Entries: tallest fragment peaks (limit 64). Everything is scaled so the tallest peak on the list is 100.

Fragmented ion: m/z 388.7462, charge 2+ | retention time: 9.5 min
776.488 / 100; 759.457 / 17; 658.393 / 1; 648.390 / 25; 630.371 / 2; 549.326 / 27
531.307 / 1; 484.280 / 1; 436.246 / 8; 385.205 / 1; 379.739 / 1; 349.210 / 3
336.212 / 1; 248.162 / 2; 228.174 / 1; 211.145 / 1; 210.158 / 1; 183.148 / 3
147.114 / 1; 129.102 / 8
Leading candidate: KVISTTK (99%)
Mods: none; Molecular formula: C34H65N9O11; Precursor error: -3.2 ppm; Share of listed intensity explained: 88%; Backbone bonds with an ion: 6 of 6
What each peak is: 147.11: y1; 248.16: y2; 349.21: y3; 436.25: y4; 549.33: y5; 648.39: y6; 228.17: b2; 630.37: b6; 129.10: y1-H2O; 531.31: y5-H2O; 210.16: b2-H2O; 211.15: b2-NH3; 379.74: precursor-H2O++; 776.49: precursor

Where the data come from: Proteolysis was carried out with trypsin.